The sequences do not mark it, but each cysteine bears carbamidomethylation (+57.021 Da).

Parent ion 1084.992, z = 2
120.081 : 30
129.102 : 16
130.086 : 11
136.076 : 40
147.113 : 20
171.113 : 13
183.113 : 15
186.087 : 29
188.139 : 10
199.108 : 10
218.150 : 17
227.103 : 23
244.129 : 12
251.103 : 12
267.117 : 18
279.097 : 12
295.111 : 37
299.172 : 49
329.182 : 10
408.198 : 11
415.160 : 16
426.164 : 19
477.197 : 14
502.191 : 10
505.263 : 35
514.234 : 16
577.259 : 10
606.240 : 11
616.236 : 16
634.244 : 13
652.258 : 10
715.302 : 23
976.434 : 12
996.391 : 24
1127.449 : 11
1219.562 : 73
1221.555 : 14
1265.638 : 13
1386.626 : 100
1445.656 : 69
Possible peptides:
- YSSSSGTIPYTDEQFDMIK	uncertain
Fragment ions: 1386.626 is y11 | 136.076 is imm. Y | 120.081 is imm. F | 147.113 is y1 | 129.102 is y1-H2O | 477.197 is PYTD internal | 251.103 is b2 | 606.240 is PYTDE internal | 130.086 is y1-NH3 | 652.258 is b7-H2O

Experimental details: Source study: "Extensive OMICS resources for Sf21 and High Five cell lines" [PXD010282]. The study covers Spodoptera frugiperda and Trichoplusia ni. Experimental condition: strain: Sf21; material: cells; extract: tryptic peptides, high pH reversed-phase prefractionated; method: MaxQuant Andromeda peak list, HCD FTMS. The protein sample was treated with trypsin for digestion. Charge deconvolution was applied to those fragments whose charge was readable.